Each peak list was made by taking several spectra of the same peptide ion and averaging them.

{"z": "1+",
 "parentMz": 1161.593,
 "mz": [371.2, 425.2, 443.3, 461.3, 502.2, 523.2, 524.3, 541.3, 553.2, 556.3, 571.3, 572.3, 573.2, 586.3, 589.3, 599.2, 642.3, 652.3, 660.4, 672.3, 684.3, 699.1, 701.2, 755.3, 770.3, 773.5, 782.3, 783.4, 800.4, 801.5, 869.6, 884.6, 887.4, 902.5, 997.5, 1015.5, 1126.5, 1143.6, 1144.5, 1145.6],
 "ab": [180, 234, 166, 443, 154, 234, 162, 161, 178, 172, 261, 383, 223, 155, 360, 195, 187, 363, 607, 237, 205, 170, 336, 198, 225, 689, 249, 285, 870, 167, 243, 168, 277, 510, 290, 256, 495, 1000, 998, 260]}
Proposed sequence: MQELAQVSQK - almost certain, 99%
Modifications: none
Molecular formula: C48H84N14O17S
Share of listed intensity explained: 56%
Cleavages seen: 8 of 9
From protein: Chaperone protein DnaK (dnaK, P0A6Y8)
Annotation: 461.3: y4+ | 589.3: y5+ | 660.4: y6+ | 773.5: y7+ | 902.5: y8+ | 502.2: b4+ | 701.2: b6+ | 800.4: b7+ | 887.4: b8+ | 1015.5: b9+ | 443.3: y4-H2O+ | 571.3: y5-H2O+ | 572.3: y5-NH3+ | 642.3: y6-H2O+ | 782.3: b7-H2O+ | 997.5: b9-H2O+ | 1143.6: prec-H2O+ | 801.5: b7+ iso1

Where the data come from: Sample species: Escherichia coli. Acquired with CID fragmentation. Expect fragment mass errors of up to 0.5 m/z.